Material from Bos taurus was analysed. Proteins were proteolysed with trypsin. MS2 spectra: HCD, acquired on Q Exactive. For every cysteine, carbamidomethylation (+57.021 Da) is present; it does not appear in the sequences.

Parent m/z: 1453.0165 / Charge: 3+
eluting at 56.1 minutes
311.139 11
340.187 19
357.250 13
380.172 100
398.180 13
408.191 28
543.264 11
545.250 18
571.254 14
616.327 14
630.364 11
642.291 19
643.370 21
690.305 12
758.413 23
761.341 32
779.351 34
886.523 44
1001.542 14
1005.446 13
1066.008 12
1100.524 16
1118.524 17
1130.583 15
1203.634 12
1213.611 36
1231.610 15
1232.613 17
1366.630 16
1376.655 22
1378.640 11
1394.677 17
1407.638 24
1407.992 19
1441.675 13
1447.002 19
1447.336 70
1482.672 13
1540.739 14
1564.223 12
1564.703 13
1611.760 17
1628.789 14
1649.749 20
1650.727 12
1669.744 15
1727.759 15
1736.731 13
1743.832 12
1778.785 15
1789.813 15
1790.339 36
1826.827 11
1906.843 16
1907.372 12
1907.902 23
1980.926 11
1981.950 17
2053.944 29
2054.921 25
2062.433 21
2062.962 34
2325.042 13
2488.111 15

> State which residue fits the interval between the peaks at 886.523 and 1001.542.
Gap 115.019: aspartate (D), residue mass 115.027.

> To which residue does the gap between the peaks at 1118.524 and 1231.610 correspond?
The difference is 113.086, which corresponds to leucine or isoleucine (L/I), residue mass 113.084.

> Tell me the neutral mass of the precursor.
4356.028 Da [(m/z − 1.00728) × 3].

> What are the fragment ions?
311.139 = internal YF | 340.187 = internal PEL | 357.250 = y3+ | 380.172 = b3-H2O+ | 398.180 = b3+ | 408.191 = internal PYF | 545.250 = b4+ | 571.254 = internal PYFY | 630.364 = y5+ | 642.291 = internal PYFYA | 690.305 = b5-H2O+ | 758.413 = y7+ | 761.341 = b6-H2O+ | 779.351 = b6+ | 886.523 = y8+ | 1001.542 = y9+ | 1005.446 = b8+ | 1066.008 = b17-NH3++ | 1100.524 = b9-H2O+ | 1118.524 = b9+ | 1130.583 = y10+ | 1213.611 = b10-H2O+ | 1231.610 = b10+ | 1232.613 = b10+ isotope | 1376.655 = b11-H2O+ | 1394.677 = b11+ | 1447.002 = parent-H2O+++ | 1447.336 = parent-NH3+++ | 1611.760 = y27-NH3++ | 1628.789 = b13+ | 1649.749 = y14+ | 1669.744 = b27-H2O++ | 1727.759 = b28-NH3++ | 1778.785 = y15+ | 1789.813 = y30++ | 1906.843 = y16+ | 2053.944 = y17+

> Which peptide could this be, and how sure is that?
{"HPYFYAPELLYYANKYNGVFQECCQAEDKGACLLPK": "confident"}